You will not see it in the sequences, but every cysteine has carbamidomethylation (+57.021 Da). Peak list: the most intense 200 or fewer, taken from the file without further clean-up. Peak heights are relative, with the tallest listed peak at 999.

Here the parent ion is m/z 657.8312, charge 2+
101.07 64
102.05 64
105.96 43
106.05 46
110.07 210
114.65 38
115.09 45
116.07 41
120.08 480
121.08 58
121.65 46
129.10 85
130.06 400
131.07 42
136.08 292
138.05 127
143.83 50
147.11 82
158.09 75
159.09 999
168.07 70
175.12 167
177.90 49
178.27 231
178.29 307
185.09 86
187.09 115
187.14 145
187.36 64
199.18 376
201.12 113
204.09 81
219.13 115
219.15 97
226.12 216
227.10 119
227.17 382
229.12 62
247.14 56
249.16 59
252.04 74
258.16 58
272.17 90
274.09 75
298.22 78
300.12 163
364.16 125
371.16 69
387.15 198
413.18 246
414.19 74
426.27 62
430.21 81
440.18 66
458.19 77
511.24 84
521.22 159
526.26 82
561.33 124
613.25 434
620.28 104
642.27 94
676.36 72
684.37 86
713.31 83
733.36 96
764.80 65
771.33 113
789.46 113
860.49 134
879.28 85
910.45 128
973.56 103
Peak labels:
mz,ion
102.05,imm. E
106.05,y1
159.09,imm. W
199.18,a2
201.12,y2-H2O
219.13,y2
227.17,b2
298.22,b3
300.12,internal PSD
371.16,internal APSD
387.15,internal PSDS
413.18,internal PEW
526.26,internal PEWL
684.37,b7
910.45,b9
Putative peptide: LLAPSDSPEWLS
Chance of being right: 70%

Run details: The specimen is from Homo sapiens. Digestion: trypsin. Mass spectrometer Thermo Orbitrap Fusion Lumos Tribrid, fragmentation HCD.